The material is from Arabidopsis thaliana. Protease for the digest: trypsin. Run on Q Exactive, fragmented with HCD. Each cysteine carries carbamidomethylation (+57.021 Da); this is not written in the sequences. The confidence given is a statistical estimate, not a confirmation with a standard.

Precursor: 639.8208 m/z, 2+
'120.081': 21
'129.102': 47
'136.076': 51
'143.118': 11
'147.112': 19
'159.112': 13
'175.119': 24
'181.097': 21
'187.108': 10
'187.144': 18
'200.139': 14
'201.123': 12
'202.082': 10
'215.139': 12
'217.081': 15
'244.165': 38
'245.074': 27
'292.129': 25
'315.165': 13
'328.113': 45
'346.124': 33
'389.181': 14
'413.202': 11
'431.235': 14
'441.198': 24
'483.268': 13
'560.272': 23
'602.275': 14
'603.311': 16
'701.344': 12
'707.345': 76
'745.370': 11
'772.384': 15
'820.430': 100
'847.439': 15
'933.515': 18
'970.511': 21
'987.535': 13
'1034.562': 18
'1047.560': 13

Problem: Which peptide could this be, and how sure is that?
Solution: N(+0.98)ETILFEQQR (0.99)

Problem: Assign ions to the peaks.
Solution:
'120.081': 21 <F immonium>
'129.102': 47 <?>
'136.076': 51 <?>
'143.118': 11 <?>
'147.112': 19 <?>
'159.112': 13 <?>
'175.119': 24 <y1>
'181.097': 21 <?>
'187.108': 10 <?>
'187.144': 18 <int TI-CO>
'200.139': 14 <?>
'201.123': 12 <?>
'202.082': 10 <?>
'215.139': 12 <int TI>
'217.081': 15 <a2>
'244.165': 38 <?>
'245.074': 27 <b2>
'292.129': 25 <?>
'315.165': 13 <?>
'328.113': 45 <b3-H2O>
'346.124': 33 <b3>
'389.181': 14 <?>
'413.202': 11 <?>
'431.235': 14 <y3>
'441.198': 24 <b4-H2O>
'483.268': 13 <?>
'560.272': 23 <y4>
'602.275': 14 <?>
'603.311': 16 <?>
'701.344': 12 <b6-H2O>
'707.345': 76 <y5>
'745.370': 11 <?>
'772.384': 15 <?>
'820.430': 100 <y6>
'847.439': 15 <?>
'933.515': 18 <y7>
'970.511': 21 <?>
'987.535': 13 <?>
'1034.562': 18 <y8>
'1047.560': 13 <?>